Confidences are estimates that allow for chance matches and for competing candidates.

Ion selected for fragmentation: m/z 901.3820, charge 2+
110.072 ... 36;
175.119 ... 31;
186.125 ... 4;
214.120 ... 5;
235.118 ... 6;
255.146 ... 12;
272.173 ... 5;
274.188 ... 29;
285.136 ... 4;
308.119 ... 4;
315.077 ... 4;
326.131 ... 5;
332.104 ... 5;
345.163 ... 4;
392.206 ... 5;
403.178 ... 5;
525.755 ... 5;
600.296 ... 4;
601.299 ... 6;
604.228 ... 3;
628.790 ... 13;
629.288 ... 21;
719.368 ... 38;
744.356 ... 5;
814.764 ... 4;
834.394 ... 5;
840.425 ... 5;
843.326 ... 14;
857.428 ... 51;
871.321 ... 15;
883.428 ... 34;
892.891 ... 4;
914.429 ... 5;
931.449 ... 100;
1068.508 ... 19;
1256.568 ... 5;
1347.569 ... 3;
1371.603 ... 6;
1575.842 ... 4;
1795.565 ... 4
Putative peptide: GC(cam)GGVDGMHPDGSATEVR [99%]
Calculated monoisotopic mass: 1800.7519 Da
Backbone bonds with an ion: 9 of 17
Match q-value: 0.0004
From protein: Pyridoxal reductase (mig-9, Q7S2K8)
Species: Neurospora crassa
Neutral mass: 1800.749 Da
Stretches of unproven order: G1-G4, G7-M8, G12-E16
Ion assignments: 931.45 [y9] | 719.37 [y7] | 110.07 [H immonium] | 175.12 [y1] | 274.19 [y2] | 1068.51 [y10] | 871.32 [b9] | 843.33 [a9] | 628.79 [y12^2] | 1371.60 [y13] | 235.12 [internal HP] | 834.39 [y8] | 914.43 [y9-NH3] | 525.76 [y10-H2O^2] | 214.12 [internal GGV] | 326.13 [internal GMH] | 1256.57 [y12] | 332.10 [b4]

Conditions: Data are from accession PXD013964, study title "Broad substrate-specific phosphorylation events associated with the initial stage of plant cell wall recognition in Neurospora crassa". The biological source of the sample is Neurospora crassa. Conditions of this sample: strain: FGSC 2489; genotype: wild type; medium: Vogel's salts, pre-grown on 2% sucrose; treatment: cellobiose; dose: 0.5%; time: 2 minute. The peptides result from digestion with trypsin. The peptides were measured on Q Exactive.